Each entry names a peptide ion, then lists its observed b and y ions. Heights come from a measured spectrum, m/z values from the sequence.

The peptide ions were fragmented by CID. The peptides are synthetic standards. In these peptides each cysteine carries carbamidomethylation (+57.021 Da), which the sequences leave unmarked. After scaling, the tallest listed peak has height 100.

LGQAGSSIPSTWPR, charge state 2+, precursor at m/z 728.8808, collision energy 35
272.172, int 5 y2
299.171, int 3 b3
370.208, int 4 b4
427.230, int 2 b5
458.251, int 6 y3
514.262, int 2 b6
559.299, int 2 y4
601.294, int 3 b7
643.828, int 3 y12²⁺
646.331, int 3 y5
672.339, int 1 y13²⁺
714.378, int 12 b8
743.383, int 100 y6
856.468, int 11 y7
943.500, int 13 y8
999.511, int 2 b11
1030.532, int 8 y9
1087.553, int 14 y10
1158.590, int 8 y11
1185.590, int 3 b12

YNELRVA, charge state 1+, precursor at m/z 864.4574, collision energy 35
278.114, int 7 b2
345.224, int 4 y3
407.156, int 11 b3
458.309, int 100 y4
520.240, int 10 b4
587.351, int 10 y5
676.341, int 96 b5
701.394, int 4 y6
775.410, int 40 b6

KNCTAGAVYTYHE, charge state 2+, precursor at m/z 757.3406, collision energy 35
243.145, int 3 b2
285.119, int 40 y2
352.163, int 2 b7²⁺
401.697, int 5 b8²⁺
403.176, int 4 b3
448.183, int 18 y3
470.214, int 1 y8²⁺
504.223, int 4 b4
533.753, int 2 b10²⁺
549.230, int 28 y4
556.256, int 2 y10²⁺
575.261, int 13 b5
615.285, int 3 b11²⁺
632.282, int 6 b6
636.272, int 3 y11²⁺
683.814, int 100 b12²⁺
693.293, int 52 y12²⁺
703.319, int 35 b7
712.294, int 75 y5
802.388, int 46 b8
811.362, int 37 y6
882.399, int 17 y7
939.421, int 57 y8
965.451, int 31 b9
1010.458, int 34 y9
1066.499, int 26 b10
1111.505, int 26 y10
1229.562, int 81 b11
1271.536, int 25 y11
1385.579, int 45 y12